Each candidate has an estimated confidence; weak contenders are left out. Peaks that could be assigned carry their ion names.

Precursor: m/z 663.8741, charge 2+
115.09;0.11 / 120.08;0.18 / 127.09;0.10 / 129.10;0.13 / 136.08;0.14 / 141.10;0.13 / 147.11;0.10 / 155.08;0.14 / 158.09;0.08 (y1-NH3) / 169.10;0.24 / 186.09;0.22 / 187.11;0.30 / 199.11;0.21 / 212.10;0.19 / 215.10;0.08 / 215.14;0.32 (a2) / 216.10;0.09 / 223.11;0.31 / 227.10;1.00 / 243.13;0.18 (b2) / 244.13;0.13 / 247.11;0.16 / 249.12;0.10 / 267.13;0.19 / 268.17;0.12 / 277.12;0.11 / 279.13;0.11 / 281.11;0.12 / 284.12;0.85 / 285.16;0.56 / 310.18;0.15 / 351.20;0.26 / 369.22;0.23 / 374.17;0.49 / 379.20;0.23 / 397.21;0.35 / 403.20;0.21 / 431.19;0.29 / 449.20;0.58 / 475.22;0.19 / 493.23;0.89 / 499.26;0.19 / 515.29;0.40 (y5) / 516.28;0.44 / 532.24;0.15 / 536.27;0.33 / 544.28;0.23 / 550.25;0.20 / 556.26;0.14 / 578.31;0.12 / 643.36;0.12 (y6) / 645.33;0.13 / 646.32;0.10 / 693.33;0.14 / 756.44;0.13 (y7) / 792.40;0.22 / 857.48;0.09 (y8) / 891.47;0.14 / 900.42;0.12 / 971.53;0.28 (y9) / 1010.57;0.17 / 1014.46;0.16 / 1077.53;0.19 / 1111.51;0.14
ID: ELINTLQPGSVR (0.90)
Mods: none | Elemental formula: C57H99N17O19 | Calculated mass: 1325.7303 Da | Organism: Danio rerio | Order not shown by the fragments: E1-L2, P8-R12

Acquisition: Organism: Danio rerio. Zebrafish carrying CRISPR knockout alleles of naa80, the actin N-terminal acetyltransferase, were used to test whether Naa80 acetylates actins in vivo. Skeletal muscle, heart and gut from wild-type, heterozygous and homozygous (two allele) adult fish were analysed by shotgun proteomics to read actin N-terminal acetylation status. Sample details: material: gut; genotype: wild type. enzyme=trypsin. Spectra were recorded on Orbitrap Exploris 480 using HCD fragmentation.